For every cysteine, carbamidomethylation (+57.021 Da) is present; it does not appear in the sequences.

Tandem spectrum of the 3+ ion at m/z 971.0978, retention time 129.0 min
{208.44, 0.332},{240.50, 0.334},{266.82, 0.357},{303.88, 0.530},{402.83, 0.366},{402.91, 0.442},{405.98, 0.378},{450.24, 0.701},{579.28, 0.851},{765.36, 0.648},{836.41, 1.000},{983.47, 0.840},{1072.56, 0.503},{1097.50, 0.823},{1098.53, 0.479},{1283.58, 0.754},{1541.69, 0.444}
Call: STVYCNAIAFGGEEEWNFAWEQFR [0.90]
Modified residues: only the fixed ones
Elemental formula: C133H179N33O40S
Calculated monoisotopic mass: 2910.2708 Da
Error: +0.3 ppm
Matched intensity: 62%
Bonds covered: 8 of 23
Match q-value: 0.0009
Peak annotations:
836.41 y6+
579.28 y4+
983.47 y7+
1097.50 y8+
1283.58 y9+
450.24 y3+
765.36 y5+
1541.69 y11+

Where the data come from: Sample conditions: strain: C57BL/6J; material: feces; treatment: 20% casein protein diet. The proteins had been digested by trypsin. Instrument and fragmentation method: Q Exactive HF, HCD.